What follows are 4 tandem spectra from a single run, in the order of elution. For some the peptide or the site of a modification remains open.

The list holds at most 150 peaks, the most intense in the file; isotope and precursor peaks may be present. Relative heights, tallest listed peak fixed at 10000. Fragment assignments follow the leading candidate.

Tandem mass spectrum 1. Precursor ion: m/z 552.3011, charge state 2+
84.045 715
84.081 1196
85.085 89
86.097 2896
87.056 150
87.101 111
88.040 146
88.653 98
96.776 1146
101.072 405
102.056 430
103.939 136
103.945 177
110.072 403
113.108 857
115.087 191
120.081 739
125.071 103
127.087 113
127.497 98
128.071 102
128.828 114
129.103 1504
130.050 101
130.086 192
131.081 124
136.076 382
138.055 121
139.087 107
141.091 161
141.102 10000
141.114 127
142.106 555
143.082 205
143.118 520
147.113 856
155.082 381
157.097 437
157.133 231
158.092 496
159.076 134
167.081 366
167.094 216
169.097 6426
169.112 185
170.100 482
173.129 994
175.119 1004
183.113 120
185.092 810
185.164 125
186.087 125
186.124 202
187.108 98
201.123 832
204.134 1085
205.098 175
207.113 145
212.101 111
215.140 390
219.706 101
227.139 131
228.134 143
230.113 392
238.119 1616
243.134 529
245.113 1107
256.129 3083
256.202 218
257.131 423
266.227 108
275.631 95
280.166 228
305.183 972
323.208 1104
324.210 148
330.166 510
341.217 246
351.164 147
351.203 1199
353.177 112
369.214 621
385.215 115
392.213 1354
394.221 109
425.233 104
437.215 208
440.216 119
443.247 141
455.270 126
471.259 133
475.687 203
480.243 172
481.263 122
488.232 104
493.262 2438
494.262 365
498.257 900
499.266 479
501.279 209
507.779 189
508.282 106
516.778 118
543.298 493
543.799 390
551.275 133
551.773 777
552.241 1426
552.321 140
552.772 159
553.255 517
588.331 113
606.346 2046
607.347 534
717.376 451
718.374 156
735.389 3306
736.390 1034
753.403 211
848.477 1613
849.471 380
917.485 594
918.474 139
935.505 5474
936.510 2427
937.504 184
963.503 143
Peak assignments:
147.113	y1
204.134	y2
305.183	y3
392.213	y4
493.262	y5
606.346	y6
735.389	y7
848.477	y8
935.505	y9
169.097	b2
256.129	b3
369.214	b4
498.257	b5
129.103	y1-H2O
130.086	y1-NH3
186.124	y2-H2O
187.108	y2-NH3
588.331	y6-H2O
717.376	y7-H2O
917.485	y9-H2O
918.474	y9-NH3
238.119	b3-H2O
351.203	b4-H2O
480.243	b5-H2O
141.102	a2
228.134	a3
341.217	a4
543.298	prec-H2O++
131.081	AS-CO internal
159.076	AS internal
173.129	SL-CO internal
183.113	SL-H2O internal
201.123	SL internal
215.140	IT internal
243.134	LE internal
330.166	SLE internal
443.247	SLEI internal
84.045	Imm-E-H2O
84.081	Imm-K-NH3
86.097	Imm-L/I
102.056	Imm-E
85.085	Imm-K-NH3 isotope
87.101	Imm-L/I isotope
142.106	a2 isotope
170.100	b2 isotope
257.131	b3 isotope
494.262	y5 isotope
543.799	prec-H2O++ isotope
607.347	y6 isotope
718.374	y7-H2O isotope
736.390	y7 isotope
936.510	y9 isotope
937.504	y9 2nd isotope
Matches:
1. [Delta:H(2)C(2)]-AASLEITSTGK | likely, 75%
2. another sequence or form | unlikely, 25%

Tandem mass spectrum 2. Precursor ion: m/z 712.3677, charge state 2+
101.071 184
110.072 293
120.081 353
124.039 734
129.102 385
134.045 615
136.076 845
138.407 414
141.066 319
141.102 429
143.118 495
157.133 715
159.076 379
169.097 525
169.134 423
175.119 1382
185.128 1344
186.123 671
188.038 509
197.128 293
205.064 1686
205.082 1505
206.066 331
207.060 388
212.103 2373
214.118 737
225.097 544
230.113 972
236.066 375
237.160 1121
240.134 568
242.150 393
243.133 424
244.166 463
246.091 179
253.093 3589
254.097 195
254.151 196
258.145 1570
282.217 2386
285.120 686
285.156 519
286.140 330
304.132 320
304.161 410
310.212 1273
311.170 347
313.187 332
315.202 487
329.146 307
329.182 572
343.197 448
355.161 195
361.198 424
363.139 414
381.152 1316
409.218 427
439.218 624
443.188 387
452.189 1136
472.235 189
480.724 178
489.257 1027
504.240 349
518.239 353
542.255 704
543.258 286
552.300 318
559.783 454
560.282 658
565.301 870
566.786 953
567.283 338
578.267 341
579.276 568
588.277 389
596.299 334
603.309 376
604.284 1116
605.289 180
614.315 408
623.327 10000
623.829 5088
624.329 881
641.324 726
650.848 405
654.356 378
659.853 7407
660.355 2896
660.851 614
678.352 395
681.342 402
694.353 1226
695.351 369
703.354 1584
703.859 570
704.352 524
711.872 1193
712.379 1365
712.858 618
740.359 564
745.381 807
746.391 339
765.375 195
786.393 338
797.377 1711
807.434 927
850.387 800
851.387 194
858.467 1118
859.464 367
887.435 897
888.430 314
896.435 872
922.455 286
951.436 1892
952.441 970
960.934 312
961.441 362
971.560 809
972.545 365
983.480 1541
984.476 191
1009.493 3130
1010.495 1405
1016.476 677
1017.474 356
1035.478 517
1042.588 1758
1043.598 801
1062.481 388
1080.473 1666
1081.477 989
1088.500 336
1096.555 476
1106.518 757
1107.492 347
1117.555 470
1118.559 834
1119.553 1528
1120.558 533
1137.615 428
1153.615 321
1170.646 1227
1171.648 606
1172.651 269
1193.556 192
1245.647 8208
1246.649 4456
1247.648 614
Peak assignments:
175.119	y1
304.161	y2
504.240	y4
745.381	y6
858.467	y7
971.560	y8
1042.588	y9
1170.646	y10
654.356	y11++
253.093	b2
381.152	b3
452.189	b4
678.352	b6
1153.615	y10-NH3
363.139	b3-H2O
225.097	a2
703.354	prec-NH3++
711.872	prec++
101.071	Imm-Q
110.072	Imm-H
254.097	b2 isotope
703.859	prec-NH3++ isotope
712.379	prec++ isotope
746.391	y6 isotope
859.464	y7 isotope
1043.598	y9 isotope
1171.648	y10 isotope
1172.651	y10 2nd isotope
Matches:
1. DHQALLQLAEER via the M+1 peak | probable, 90%
Intensity explained: 17%
Backbone bonds with an ion: 9 of 11
Order not shown by the fragments: Q7-L8, A9-E10

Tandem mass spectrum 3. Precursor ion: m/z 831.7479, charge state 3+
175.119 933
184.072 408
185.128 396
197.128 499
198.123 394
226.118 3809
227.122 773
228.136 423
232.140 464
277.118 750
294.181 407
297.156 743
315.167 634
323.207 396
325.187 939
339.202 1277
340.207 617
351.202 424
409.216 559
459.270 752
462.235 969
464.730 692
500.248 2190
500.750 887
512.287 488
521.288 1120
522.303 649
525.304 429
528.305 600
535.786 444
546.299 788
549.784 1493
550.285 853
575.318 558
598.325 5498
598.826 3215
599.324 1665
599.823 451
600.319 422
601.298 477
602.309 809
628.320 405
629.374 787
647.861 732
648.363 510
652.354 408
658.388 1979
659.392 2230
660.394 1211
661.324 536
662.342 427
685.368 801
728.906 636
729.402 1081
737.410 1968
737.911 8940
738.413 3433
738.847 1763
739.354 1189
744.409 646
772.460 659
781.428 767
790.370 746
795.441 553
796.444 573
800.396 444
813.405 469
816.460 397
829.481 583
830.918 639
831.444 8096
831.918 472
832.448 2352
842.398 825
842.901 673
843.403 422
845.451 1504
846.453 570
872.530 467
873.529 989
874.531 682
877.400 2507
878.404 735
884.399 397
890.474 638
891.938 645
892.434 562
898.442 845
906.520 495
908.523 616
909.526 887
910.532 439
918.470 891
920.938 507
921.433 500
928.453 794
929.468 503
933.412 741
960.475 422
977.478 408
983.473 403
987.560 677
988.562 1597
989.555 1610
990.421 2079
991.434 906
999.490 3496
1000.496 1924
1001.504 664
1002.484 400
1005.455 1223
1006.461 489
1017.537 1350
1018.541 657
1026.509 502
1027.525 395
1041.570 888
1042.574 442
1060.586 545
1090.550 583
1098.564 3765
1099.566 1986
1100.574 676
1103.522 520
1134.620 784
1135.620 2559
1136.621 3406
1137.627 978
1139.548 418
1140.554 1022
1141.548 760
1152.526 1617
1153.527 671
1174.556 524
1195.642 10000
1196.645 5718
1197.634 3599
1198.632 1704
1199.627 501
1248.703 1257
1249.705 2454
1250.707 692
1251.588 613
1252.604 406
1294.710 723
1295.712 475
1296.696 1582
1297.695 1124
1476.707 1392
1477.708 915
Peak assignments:
175.119	y1
459.270	y4
546.299	y5
661.324	y6
790.370	y7
877.400	y8
1005.455	y9
1152.526	y10
1251.588	y11
1476.707	y13
315.167	b3
462.235	b4
575.318	b5
662.342	b6
918.470	b8
1017.537	b9
184.072	b2-H2O
297.156	b3-H2O
890.474	a8
878.404	y8 isotope
1006.461	y9 isotope
1018.541	b9 isotope
1153.527	y10 isotope
1477.708	y13 isotope
Matches:
1. [Carbamidomethyl]-GSLFLSQQVPQVFQSEDSGNIR | likely, 70%
2. another sequence or form | unlikely, 30%

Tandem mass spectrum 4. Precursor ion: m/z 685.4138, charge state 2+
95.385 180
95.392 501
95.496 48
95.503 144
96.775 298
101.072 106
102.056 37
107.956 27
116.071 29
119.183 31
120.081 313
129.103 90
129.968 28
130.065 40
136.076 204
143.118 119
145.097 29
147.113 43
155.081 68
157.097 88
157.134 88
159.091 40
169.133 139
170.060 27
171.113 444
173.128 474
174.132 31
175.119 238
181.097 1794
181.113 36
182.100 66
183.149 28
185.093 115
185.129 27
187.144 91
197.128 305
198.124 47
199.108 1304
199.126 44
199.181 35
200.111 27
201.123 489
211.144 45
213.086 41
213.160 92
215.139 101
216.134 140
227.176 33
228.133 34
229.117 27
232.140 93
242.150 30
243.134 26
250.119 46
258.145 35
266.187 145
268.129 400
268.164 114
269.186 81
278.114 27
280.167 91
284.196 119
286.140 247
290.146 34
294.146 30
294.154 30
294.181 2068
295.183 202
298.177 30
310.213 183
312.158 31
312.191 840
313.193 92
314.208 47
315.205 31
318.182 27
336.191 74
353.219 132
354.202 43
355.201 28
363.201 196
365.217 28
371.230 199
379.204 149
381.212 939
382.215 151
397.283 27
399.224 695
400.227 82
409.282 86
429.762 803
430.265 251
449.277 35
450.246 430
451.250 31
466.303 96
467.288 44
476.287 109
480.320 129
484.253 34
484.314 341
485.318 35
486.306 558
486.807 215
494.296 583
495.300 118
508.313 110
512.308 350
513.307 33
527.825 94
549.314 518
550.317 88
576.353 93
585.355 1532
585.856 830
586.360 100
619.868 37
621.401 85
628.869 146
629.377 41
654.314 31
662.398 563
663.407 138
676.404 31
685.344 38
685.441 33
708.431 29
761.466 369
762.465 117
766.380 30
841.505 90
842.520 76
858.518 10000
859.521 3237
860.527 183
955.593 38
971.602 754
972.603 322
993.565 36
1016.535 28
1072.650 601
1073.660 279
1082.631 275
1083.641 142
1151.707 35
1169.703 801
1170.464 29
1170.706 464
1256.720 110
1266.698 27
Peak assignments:
175.119	y1
232.140	y2
379.204	y3
450.246	y4
549.314	y5
662.398	y6
761.466	y7
858.518	y8
429.762	y8++
971.602	y9
486.306	y9++
1072.650	y10
1169.703	y11
585.355	y11++
628.869	y12++
201.123	b2
298.177	b3
399.224	b4
512.308	b5
708.431	b7
527.825	y10-H2O++
576.353	y11-H2O++
619.868	y12-H2O++
280.167	b3-H2O
381.212	b4-H2O
494.296	b5-H2O
173.128	a2
371.230	a4
484.314	a5
676.404	prec-H2O++
143.118	VA-CO internal
157.097	SP-CO internal
169.133	PV-CO internal
171.113	VA internal
181.097	PT-H2O internal
183.149	LP-CO internal
185.093	SP internal
187.144	TL-CO internal
197.128	PV internal
199.108	PT internal
211.144	LP internal
213.160	VI internal
215.139	TL internal
268.129	SPT-H2O internal
284.196	IVA internal
286.140	SPT internal
294.181	PTL-H2O internal
310.213	LPV internal
312.191	PTL internal
318.182	VAF internal
409.282	PVIV internal
480.320	PVIVA internal
508.313	PTLPV internal
621.401	PTLPVI internal
120.081	Imm-F
174.132	a2 isotope
182.100	PT-H2O internal isotope
200.111	PT internal isotope
295.183	PTL-H2O internal isotope
313.193	PTL internal isotope
382.215	b4-H2O isotope
400.227	b4 isotope
430.265	y8++ isotope
451.250	y4 isotope
485.318	a5 isotope
486.807	y9++ isotope
495.300	b5-H2O isotope
513.307	b5 isotope
550.317	y5 isotope
585.856	y11++ isotope
586.360	y11++ 2nd isotope
663.407	y6 isotope
762.465	y7 isotope
859.521	y8 isotope
860.527	y8 2nd isotope
972.603	y9 isotope
1073.660	y10 isotope
1170.706	y11 isotope
Matches:
1. ISPTLPVIVAFGR | confident, 99%
Intensity explained: 88%
Backbone bonds with an ion: 12 of 12
Order not shown by the fragments: none

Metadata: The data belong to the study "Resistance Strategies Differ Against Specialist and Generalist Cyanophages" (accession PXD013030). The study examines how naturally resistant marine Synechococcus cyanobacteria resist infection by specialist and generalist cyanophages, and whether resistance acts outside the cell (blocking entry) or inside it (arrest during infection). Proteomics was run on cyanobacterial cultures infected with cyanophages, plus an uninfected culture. Sample conditions: organism: Synechococcus; treatment: cyanophage infection. Digest: trypsin. MS2 spectra: HCD, acquired on Q Exactive.